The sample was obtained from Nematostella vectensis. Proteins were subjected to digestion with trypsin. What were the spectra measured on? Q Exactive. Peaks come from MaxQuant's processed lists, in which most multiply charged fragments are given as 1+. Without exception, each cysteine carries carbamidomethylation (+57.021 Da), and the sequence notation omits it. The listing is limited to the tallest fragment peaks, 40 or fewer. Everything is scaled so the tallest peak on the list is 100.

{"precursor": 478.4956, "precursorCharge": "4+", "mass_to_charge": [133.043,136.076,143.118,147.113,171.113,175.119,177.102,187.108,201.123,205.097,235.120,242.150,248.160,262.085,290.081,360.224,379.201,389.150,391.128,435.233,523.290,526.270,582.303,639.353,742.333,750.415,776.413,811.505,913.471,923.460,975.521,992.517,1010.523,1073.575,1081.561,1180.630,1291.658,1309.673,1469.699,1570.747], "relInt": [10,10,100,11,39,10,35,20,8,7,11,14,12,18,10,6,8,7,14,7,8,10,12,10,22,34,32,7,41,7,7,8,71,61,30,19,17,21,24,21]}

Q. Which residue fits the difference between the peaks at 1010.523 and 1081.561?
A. Taking the difference yields 71.038, in agreement with alanine (A), residue mass 71.037.

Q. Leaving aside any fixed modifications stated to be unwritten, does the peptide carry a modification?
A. The answer is no.

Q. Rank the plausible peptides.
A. GLAVTCEVAPHHLFMTK [99%]

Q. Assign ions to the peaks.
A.
- a2+, 143.118
- y8+, 1010.523
- y7+, 913.471
- b2+, 171.113
- y6+, 776.413
- y9+, 1081.561
- y12+, 1469.699
- y13+, 1570.747
- y11+, 1309.673
- y10+, 1180.630
- int(TC), 262.085
- y11-H2O+, 1291.658
- b3+, 242.150
- int(TCE), 391.128
- y10-NH3++, 582.303
- y2+, 248.160
- int(PH), 235.120
- y1+, 147.113
- int(CE), 290.081
- C(cam) immonium, 133.043
- y5+, 639.353
- y4+, 526.270
- int(VT), 201.123
- y3+, 379.201
- y8-H2O+, 992.517
- int(CEV), 389.150

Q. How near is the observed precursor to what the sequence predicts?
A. Calculated m/z 478.4958 implies an error of -0.5 ppm.

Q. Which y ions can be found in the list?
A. y1, y2, y3, y4, y5, y6, y7, y8, y9, y10, y11, y12 and y13.

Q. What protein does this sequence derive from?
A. Multifunctional protein CAD (NEMVEDRAFT_v1g189113, A7SF31), residues 1640 to 1656 (other genes whose proteins hold it: 1).

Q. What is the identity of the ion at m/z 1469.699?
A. It is y12+ at m/z 1469.699: the last 12 residues (CEVAPHHLFMTK), charge 1+.